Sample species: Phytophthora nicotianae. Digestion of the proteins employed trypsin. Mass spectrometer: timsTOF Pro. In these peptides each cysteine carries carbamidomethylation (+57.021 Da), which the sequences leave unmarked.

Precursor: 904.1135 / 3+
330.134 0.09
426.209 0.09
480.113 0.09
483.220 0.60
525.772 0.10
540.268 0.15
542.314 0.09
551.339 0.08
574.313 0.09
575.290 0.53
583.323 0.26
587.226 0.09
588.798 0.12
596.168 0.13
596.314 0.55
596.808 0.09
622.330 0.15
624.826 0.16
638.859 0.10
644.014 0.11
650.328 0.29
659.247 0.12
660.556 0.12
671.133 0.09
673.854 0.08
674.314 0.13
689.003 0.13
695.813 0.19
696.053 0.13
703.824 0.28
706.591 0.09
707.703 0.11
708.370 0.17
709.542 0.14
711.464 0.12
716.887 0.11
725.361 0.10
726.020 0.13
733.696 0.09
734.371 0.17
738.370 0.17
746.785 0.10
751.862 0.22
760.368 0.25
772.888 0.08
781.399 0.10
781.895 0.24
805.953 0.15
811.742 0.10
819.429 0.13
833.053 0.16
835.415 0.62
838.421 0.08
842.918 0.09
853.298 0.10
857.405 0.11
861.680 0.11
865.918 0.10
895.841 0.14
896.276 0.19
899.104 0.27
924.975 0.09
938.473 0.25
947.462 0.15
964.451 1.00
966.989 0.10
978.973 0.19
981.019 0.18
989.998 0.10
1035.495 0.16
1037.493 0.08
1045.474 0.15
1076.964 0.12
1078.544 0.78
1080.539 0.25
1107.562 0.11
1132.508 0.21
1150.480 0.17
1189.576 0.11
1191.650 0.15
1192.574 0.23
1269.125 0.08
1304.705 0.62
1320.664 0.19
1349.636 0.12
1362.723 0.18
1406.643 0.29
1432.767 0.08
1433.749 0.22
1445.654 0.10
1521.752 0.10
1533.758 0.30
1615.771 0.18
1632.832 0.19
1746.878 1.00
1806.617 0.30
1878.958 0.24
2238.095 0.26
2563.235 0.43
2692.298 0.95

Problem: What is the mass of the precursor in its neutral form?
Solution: By the relation M = (m/z − 1.00728) × 3, M is 2709.319 Da.

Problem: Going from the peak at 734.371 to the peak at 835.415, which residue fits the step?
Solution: With a residue mass of 101.048, threonine (T) matches the gap of 101.044.

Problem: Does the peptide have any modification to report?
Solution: No reportable modification.

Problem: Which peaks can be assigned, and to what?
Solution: y7 (734.371); y8 (835.415); y9 (964.451); y10 (1035.495); y13 (1349.636); y14 (1406.643); y14^2+ (703.824); y15^2+ (760.368); y16 (1632.832); b6 (650.328); b8^2+ (426.209); b9^2+ (483.220); b10 (1078.544); b11^2+ (596.314); b12 (1304.705); b14 (1432.767); b14^2+ (716.887); b15^2+ (781.399); b16^2+ (838.421); b17 (1746.878); b18^2+ (938.473); b23^2+ (1189.576); y11-NH3 (1132.508); y15-NH3^2+ (751.862); y16-NH3 (1615.771); y19-NH3^2+ (978.973); b14-NH3^2+ (708.370); b15-NH3^2+ (772.888); a6 (622.330)

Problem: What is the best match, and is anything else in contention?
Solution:
1. GHLDNISNNLLIGAENAETGETNSVK [near certain]

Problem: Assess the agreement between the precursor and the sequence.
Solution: By calculation the m/z is 904.1141, which means an error of -0.7 ppm.

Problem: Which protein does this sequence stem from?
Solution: Aconitate hydratase, mitochondrial (AM587_10010915, W2L0X6), residues 613 to 638.

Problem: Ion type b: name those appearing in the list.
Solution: b6, b8, b9, b10, b11, b12, b14, b15, b16, b17, b18 and b23.

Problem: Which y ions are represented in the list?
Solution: y7, y8, y9, y10, y13, y14, y15 and y16.